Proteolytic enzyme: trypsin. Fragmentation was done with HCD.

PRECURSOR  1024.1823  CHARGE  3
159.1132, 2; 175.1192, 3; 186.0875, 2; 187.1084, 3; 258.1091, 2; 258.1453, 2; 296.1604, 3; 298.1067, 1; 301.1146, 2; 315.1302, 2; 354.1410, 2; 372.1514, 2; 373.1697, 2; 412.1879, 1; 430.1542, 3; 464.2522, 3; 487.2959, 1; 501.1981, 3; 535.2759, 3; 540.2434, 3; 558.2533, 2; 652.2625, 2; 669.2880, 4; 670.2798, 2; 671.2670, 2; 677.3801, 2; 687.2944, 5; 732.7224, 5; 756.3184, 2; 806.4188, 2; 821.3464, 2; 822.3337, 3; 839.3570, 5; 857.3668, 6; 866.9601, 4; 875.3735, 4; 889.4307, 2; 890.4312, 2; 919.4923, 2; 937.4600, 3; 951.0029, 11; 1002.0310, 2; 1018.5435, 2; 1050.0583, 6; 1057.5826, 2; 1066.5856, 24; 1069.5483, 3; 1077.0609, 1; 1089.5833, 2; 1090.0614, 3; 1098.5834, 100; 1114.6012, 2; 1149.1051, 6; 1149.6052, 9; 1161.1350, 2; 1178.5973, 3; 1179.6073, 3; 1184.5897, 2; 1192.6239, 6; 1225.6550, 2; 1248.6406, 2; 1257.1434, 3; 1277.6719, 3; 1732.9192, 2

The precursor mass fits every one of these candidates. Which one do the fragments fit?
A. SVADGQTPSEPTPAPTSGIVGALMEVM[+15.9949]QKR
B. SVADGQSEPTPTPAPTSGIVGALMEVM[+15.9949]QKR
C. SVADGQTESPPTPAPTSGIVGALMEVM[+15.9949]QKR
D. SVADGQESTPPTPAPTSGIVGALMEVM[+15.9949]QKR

D, namely SVADGQESTPPTPAPTSGIVGALMEVM[+15.9949]QKR.

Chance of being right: 98%
Fragment annotation: 159.1132 = a2 | 175.1192 = y1 | 186.0875 = GQ internal | 187.1084 = b2 | 258.1091 = QE internal | 258.1453 = b3 | 296.1604 = TPP internal | 301.1146 = DGQ internal | 315.1302 = GQE internal | 372.1514 = ADGQ internal | 373.1697 = b4 | 412.1879 = b5-H2O | 430.1542 = DGQE internal | 464.2522 = PPTPA internal | 540.2434 = b6-H2O | 558.2533 = b6 | 669.2880 = b7-H2O | 677.3801 = y5 | 687.2944 = b7 | 756.3184 = b8-H2O | 806.4188 = y6 | 857.3668 = b9-H2O | 866.9601 = y16++ | 875.3735 = b9 | 937.4600 = y7 | 951.0029 = y18++ | 1050.0583 = y20++ | 1057.5826 = y9-CH4SO | 1066.5856 = y21-CH4SO++ | 1089.5833 = y21-H2O++ | 1090.0614 = y21-NH3++ | 1098.5834 = y21++ | 1114.6012 = y10-CH4SO | 1149.1051 = y22++ | 1149.6052 = y22++ M+1 | 1178.5973 = y10 | 1179.6073 = y10 M+1 | 1192.6239 = y23++ | 1248.6406 = y24-NH3++ | 1257.1434 = y24++ | 1277.6719 = y11 | 1732.9192 = y16